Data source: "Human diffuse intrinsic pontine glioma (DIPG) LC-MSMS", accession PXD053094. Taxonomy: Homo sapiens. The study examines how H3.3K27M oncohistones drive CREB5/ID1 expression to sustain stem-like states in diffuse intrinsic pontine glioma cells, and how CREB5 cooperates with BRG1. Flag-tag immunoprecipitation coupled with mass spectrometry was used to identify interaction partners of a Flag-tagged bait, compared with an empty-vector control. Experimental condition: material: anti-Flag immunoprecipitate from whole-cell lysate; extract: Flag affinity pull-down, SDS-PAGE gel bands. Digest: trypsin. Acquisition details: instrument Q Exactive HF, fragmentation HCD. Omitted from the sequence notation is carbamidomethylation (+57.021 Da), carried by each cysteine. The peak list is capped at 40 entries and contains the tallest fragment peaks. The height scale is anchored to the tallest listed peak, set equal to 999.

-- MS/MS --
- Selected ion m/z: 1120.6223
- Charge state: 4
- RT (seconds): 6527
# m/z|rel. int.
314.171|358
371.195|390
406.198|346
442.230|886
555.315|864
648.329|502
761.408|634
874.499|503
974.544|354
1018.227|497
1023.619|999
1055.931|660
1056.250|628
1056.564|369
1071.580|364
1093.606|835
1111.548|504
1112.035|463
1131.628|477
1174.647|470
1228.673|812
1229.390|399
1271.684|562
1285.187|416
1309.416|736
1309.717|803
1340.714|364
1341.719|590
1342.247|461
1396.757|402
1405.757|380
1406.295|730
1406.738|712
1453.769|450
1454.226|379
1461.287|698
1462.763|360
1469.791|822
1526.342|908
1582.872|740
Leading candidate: ALEQILEYELLLIQQLNFHLIVHNPYRPFEGFLIDLK
Match confidence: 0.90
PTMs: none
Theoretical neutral mass: 4478.4406 Da
Precursor mass error: +4.3 ppm
Share of listed intensity explained: 34%
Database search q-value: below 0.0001
From protein: Cyclin-H (CCNH, P51946)
Observed mass: 4478.460 Da
Order not fixed by the main ion series: A1-E3, L6-L11, N17-K37
Annotation: {"314.17": "b3", "371.20": "LEQ internal", "406.20": "LEY internal", "442.23": "b4", "555.32": "b5", "1285.19": "y21 2+", "1341.72": "y22 2+", "1396.76": "y23-H2O 2+", "1405.76": "y23 2+", "1461.29": "y24-NH3 2+", "1469.79": "y24 2+", "1526.34": "y25 2+", "1582.87": "y26 2+"}